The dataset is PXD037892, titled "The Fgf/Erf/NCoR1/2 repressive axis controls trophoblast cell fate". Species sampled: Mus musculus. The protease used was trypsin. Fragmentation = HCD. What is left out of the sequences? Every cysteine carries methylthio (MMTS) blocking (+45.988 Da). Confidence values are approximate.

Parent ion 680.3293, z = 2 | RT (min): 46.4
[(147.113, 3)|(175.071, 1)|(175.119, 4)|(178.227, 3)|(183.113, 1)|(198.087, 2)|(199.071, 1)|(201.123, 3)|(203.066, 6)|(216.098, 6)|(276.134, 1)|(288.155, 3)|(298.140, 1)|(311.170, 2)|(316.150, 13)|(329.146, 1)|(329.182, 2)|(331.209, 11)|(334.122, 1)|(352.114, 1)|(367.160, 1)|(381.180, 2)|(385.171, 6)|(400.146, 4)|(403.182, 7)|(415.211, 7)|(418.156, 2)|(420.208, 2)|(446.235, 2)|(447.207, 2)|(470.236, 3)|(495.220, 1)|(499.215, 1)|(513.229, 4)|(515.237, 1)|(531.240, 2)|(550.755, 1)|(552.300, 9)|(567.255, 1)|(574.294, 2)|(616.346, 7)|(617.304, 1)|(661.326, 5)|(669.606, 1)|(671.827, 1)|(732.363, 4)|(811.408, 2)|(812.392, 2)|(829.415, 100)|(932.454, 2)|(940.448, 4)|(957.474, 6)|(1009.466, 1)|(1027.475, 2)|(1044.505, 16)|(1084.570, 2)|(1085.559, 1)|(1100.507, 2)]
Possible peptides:
1) SDISQPASQDGVR [confident, 99%]
Mods: none
Mass error: +1.0 ppm
Cleavages seen: 10 of 12
From protein: Formin-binding protein 4 (Fnbp4, Q6ZQ03)
Residues: 443-455
Organism: Mus musculus
Neutral mass: 1358.644 Da
Residues whose order the peaks leave open: S1-D2, G11-V12
Assigned peaks: 175.071 a2, 175.119 y1, 183.113 int. IS-18, 198.087 int. SQ-18, 201.123 int. IS, 203.066 b2, 216.098 int. SQ, 288.155 a3, 298.140 b3-18, 311.170 int. ISQ-18, 316.150 b3, 329.182 int. ISQ, 331.209 y3, 385.171 b4-18, 403.182 b4, 415.211 y8^2, 446.235 y4, 470.236 y9-18^2, 499.215 int. PASQD, 513.229 b5-18, 531.240 b5, 574.294 y5, 661.326 y6, 732.363 y7, 811.408 y8-18, 812.392 y8-17, 829.415 y8, 940.448 y9-17, 957.474 y9, 1027.475 y10-17, 1044.505 y10